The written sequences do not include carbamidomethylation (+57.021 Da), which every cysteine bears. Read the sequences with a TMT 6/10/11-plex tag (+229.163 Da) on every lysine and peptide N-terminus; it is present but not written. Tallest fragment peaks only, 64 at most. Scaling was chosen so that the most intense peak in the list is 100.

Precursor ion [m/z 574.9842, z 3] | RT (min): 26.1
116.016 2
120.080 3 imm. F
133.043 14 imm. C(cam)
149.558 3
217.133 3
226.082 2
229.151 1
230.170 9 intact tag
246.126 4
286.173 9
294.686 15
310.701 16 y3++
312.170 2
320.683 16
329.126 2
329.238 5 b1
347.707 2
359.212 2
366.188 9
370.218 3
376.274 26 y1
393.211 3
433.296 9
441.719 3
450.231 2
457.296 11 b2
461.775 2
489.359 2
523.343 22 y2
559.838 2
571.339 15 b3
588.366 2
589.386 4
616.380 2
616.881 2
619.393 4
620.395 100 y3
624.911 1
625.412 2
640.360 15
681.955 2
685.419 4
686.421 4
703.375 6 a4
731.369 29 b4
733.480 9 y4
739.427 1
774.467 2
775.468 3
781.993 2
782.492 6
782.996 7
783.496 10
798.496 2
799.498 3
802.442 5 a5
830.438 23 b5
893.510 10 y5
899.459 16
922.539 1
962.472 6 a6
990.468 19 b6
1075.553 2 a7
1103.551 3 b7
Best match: VQNCVCLPFK [99%]
Modifications: only the fixed ones | Molecular formula: C71[13C]8H129N17[15N]2O19S2 | Cleavages seen: 9 of 9 | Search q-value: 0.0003 | Protein: Mannose-1-phosphate guanyltransferase (CTHT_0063970, G0SEJ5) | Species: Chaetomium thermophilum

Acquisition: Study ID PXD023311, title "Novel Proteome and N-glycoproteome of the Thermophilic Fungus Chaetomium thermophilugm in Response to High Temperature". Sample species: Thermochaetoides thermophila. Cleaved with trypsin. Fragmentation was carried out by HCD, with Q Exactive Plus as the instrument.